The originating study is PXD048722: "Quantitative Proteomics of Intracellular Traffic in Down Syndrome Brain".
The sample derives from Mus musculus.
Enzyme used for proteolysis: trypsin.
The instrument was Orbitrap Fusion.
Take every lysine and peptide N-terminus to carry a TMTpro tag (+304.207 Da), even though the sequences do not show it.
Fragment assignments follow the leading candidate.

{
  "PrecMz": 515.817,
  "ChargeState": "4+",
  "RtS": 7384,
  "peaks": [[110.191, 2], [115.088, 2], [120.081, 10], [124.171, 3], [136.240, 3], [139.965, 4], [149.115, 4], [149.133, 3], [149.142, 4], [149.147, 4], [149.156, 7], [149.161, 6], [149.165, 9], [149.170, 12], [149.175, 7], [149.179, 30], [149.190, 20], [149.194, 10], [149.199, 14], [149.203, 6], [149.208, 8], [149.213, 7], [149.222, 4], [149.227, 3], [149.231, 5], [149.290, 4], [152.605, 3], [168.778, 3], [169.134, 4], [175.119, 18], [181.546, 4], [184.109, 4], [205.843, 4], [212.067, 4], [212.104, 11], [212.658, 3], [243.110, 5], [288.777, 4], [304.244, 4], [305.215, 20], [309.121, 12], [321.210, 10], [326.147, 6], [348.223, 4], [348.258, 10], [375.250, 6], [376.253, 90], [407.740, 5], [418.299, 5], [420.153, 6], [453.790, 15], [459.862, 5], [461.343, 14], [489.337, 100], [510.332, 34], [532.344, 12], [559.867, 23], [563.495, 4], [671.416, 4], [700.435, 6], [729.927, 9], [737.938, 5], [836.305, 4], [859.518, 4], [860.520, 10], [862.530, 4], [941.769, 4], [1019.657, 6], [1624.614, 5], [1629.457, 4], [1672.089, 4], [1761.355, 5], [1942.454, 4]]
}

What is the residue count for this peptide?
13 residues in total.

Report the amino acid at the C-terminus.
Arginine (R).

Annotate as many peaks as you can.
175.119 [y1 +R]; 453.790 [y5²⁺]; 1019.657 [y6 +L]; 510.332 [y6²⁺]; 559.867 [y7²⁺ +V]; 737.938 [y10²⁺ +NNQ]; 376.253 [b1 +A]; 489.337 [b2 +I]; 700.435 [b4 +PN]; 348.258 [a1]; 461.343 [a2]; 184.109 [int PN-CO]; 212.104 [int PN]; 243.110 [int NQ]; 326.147 [int PNN]; 305.215 [cleaved tag]

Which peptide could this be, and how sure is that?
1) AIPNNQVLGKIER, probability 0.99

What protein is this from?
Endothelial differentiation-related factor 1 (Edf1, Q9JMG1), residues 114 to 126.

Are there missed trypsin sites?
1, located after K10.

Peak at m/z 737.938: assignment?
What appears at m/z 737.938 is y10²⁺, namely the last 10 residues (NNQVLGKIER), charge 2+.

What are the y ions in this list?
y1, y5, y6, y7 and y10.